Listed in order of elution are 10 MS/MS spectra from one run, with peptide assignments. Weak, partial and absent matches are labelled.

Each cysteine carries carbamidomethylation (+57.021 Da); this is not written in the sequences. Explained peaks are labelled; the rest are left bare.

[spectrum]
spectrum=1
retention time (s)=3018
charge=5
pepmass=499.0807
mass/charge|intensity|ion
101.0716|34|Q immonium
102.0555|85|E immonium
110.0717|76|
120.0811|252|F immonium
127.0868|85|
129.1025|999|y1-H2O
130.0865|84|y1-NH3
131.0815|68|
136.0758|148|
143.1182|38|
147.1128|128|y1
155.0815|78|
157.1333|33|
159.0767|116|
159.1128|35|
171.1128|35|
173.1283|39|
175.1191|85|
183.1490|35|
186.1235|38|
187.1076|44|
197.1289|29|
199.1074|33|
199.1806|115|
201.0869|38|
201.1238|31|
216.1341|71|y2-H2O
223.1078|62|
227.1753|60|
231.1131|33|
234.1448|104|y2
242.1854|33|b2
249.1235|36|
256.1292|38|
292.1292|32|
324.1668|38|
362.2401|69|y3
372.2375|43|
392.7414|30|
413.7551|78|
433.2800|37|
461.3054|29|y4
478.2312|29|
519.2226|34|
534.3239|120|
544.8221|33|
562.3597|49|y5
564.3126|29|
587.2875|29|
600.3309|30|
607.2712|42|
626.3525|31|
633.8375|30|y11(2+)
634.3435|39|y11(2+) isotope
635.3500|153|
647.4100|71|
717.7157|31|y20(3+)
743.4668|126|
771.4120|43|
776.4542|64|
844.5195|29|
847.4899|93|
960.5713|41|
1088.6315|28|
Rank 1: IKVSGLGEKVDVGKDQEFTVKSK, 90%

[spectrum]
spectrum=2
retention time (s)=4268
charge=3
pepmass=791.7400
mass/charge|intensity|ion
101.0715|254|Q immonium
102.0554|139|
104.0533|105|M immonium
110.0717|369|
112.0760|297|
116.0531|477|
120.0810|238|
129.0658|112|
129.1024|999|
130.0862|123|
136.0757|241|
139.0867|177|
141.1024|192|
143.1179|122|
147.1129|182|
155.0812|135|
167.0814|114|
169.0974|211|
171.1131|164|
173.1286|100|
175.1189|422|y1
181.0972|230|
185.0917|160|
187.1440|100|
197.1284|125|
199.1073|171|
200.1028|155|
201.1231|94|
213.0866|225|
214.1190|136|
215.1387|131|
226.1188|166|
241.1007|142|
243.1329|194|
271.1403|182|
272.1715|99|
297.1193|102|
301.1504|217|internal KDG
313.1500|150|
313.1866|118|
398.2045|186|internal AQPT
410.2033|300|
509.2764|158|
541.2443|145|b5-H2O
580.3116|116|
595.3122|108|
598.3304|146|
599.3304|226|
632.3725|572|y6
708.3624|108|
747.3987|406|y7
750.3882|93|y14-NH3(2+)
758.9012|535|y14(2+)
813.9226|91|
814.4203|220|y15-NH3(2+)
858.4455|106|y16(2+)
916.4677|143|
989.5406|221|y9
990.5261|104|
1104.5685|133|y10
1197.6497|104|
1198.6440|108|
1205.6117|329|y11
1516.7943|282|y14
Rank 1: (+42.01)-M(+15.99)PSGKVAQPTITDNKDGTVTVR, 90%

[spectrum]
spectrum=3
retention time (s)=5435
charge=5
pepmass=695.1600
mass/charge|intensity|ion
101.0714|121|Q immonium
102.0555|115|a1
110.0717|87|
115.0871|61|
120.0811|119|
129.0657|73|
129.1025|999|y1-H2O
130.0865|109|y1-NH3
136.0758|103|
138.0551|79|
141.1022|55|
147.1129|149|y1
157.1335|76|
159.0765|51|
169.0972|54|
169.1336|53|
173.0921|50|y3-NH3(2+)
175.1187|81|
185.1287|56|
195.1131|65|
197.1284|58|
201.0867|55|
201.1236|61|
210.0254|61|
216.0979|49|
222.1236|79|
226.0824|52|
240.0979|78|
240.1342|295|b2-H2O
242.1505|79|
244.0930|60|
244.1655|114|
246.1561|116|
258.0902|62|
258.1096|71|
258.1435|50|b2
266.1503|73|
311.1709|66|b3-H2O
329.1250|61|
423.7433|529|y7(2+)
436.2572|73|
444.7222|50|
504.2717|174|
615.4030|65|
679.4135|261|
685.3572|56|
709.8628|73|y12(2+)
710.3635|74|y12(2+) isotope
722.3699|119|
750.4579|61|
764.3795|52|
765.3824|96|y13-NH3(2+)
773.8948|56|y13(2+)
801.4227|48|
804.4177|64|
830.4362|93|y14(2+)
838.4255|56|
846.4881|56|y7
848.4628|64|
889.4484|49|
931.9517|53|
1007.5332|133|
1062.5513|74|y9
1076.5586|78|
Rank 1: EKAENEKIQNEQLEKLQEQVTDLRSQNTK via the M+1 peak, 70%; alternatively EKAENEKIQN(+0.98)EQLEKLQEQVTDLRSQNTK, 5%; alternatively EKAEN(+0.98)EKIQNEQLEKLQEQVTDLRSQNTK, 5%

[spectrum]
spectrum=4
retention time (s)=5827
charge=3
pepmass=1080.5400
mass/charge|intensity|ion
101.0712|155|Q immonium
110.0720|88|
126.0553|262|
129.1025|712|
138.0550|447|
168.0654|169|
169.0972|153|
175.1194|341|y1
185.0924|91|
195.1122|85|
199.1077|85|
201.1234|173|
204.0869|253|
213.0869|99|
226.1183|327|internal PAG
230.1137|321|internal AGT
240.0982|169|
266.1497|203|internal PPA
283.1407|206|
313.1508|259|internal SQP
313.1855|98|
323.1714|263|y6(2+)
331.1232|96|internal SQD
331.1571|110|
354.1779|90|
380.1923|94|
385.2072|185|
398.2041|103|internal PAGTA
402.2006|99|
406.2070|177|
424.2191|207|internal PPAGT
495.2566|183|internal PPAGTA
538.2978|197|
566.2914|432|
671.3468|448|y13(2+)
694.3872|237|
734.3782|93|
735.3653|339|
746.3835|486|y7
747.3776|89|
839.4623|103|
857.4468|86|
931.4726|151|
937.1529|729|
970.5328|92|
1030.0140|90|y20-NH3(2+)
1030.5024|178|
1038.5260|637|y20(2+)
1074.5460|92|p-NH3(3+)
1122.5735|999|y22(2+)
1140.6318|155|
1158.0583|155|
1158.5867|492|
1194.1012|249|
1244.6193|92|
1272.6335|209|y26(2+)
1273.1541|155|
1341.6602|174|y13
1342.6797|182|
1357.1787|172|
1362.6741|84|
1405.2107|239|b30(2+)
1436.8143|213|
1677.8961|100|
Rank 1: GDGVTPPAGTAAPAPPPLSQDVPGRADTSQPSAR via the M+1 peak, 55%

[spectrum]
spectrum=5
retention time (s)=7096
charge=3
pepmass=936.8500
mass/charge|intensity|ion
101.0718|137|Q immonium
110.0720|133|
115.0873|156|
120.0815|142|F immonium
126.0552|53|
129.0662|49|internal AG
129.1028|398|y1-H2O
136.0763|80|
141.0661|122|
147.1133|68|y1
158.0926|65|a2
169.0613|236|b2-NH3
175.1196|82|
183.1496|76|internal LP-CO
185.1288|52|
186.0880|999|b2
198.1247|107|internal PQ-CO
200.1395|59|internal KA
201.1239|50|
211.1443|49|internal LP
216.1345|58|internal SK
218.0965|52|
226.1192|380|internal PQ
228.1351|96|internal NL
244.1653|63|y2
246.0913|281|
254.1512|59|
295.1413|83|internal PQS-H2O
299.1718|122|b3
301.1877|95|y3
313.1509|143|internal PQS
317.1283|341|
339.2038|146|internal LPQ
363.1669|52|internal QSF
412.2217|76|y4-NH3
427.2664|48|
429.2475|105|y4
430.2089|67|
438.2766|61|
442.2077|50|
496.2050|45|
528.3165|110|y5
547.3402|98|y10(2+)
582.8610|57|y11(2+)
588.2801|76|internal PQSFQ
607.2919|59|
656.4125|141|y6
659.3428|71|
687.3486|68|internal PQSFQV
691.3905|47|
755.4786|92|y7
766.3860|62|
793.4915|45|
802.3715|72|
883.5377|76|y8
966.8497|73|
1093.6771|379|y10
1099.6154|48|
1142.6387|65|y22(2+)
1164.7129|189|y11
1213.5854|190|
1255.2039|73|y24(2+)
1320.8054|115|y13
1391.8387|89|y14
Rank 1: ANLPQSFQVDTSKAGVAPLQVKVQGPK via the M+1 peak, 80%

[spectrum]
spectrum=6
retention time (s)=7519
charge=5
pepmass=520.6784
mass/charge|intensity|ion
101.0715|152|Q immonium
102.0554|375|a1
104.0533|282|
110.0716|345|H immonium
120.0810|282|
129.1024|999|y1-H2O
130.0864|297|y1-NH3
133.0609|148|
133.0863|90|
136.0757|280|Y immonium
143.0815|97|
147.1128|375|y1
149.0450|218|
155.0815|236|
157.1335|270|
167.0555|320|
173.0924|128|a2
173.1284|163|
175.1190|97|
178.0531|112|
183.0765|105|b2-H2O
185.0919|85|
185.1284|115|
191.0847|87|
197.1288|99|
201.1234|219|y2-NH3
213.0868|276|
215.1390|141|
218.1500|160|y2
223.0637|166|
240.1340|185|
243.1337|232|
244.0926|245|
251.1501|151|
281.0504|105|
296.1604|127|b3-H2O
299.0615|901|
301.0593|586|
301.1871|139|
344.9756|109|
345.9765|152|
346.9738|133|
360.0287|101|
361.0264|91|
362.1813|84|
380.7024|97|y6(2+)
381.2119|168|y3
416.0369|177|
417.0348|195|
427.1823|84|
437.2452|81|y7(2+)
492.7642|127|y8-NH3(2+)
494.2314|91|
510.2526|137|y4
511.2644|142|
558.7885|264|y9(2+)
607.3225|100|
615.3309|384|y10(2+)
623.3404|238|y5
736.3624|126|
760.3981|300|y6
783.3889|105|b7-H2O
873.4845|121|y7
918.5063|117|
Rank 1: EALEKTEKQLEAIDQLHLEYAK, 90%

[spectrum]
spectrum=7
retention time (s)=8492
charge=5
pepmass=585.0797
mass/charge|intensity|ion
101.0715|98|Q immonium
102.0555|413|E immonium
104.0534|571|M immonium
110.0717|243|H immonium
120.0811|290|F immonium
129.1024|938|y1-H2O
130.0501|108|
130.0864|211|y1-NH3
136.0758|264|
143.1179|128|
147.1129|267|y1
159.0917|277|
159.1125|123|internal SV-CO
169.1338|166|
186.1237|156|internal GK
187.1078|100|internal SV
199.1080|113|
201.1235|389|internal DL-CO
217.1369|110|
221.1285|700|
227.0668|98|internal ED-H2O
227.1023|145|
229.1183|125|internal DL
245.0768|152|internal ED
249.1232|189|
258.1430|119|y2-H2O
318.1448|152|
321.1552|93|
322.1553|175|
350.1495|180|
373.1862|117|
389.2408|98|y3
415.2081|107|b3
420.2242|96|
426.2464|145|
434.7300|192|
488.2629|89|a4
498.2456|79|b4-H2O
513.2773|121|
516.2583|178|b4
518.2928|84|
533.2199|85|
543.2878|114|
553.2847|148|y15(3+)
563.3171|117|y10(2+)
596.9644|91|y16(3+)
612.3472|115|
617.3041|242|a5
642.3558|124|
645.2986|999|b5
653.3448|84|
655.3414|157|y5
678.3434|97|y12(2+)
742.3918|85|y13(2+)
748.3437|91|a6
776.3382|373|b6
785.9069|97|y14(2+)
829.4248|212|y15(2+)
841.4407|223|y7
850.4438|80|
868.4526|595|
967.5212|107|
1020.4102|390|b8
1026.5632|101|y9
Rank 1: (-17.03)-QFRTEMEDLMSSKDDVGKSVHELEK, 99%

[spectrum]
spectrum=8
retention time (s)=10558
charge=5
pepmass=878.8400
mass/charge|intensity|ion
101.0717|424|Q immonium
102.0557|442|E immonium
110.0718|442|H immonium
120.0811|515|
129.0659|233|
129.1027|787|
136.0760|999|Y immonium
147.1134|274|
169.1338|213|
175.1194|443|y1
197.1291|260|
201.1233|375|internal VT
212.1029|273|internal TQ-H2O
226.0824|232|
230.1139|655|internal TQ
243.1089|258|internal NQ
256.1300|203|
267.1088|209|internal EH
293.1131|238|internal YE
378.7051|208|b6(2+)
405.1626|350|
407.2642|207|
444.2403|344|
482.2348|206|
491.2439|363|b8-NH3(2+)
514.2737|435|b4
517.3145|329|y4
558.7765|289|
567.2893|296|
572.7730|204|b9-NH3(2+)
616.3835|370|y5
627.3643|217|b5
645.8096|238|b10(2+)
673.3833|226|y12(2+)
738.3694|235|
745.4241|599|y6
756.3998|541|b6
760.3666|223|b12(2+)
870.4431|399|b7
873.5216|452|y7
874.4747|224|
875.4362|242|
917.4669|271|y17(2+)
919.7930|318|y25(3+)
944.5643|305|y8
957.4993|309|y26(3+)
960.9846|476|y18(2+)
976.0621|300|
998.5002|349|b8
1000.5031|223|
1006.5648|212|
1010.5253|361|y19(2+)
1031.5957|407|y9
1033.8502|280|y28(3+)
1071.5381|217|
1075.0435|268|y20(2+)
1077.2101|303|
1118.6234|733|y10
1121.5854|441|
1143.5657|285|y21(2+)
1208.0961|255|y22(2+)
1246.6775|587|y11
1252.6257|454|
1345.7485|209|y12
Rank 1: NRKDIENQYETQITQIEHEVSSSGQEVQSSAKEVTQLR via the M+1 peak, 90%

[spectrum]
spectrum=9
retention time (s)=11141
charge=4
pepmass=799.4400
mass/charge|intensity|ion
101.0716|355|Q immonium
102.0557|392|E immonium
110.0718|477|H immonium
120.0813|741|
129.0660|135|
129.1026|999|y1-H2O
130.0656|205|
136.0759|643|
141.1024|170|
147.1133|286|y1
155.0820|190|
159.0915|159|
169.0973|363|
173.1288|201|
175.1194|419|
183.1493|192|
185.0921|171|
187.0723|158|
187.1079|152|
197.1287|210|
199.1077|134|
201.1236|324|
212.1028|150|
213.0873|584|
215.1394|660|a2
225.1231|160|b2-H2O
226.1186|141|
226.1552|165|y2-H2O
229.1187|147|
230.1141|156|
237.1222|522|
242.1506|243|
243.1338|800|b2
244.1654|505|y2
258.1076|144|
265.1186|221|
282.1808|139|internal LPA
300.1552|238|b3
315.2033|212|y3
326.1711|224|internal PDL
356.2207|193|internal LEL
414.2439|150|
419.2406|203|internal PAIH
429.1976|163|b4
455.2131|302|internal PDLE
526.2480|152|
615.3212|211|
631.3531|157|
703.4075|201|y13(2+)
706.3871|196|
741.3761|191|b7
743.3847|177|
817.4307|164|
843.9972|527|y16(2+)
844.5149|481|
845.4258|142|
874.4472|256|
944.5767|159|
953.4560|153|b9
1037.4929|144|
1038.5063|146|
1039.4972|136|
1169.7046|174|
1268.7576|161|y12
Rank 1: LEGELQAPDLELSLPAIHVEGLDIKAKAPK, 90%

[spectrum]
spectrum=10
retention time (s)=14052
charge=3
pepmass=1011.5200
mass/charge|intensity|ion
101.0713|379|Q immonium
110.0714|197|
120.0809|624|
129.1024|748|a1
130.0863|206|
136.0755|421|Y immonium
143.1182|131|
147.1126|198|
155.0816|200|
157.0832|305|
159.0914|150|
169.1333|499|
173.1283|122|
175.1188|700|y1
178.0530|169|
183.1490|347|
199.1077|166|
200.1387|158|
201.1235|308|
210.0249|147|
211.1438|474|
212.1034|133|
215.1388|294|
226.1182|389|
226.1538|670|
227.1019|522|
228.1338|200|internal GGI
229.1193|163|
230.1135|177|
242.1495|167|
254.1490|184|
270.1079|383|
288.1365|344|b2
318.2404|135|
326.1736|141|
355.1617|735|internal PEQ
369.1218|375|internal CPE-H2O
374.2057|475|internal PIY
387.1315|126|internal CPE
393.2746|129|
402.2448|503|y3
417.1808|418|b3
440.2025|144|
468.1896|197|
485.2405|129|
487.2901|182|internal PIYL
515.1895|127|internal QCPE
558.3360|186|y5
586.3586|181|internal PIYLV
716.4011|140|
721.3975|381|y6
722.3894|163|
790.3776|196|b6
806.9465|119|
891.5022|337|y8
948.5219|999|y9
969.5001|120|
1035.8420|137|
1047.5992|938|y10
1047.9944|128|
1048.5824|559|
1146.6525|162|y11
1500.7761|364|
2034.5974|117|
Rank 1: (+43.01)-LMEPIYLVEIQCPEQVVGGIYGVLNR, 90%

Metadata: The sample is from Homo sapiens. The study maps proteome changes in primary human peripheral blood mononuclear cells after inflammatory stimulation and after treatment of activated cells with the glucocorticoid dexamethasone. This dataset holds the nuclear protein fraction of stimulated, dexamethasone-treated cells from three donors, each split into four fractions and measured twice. Sample conditions: material: peripheral blood mononuclear cells; treatment: inflammatory stimulation plus dexamethasone; extract: nuclear proteins; method: Q Exactive LC-MS/MS. Protease: trypsin. The spectra were recorded with HCD fragmentation.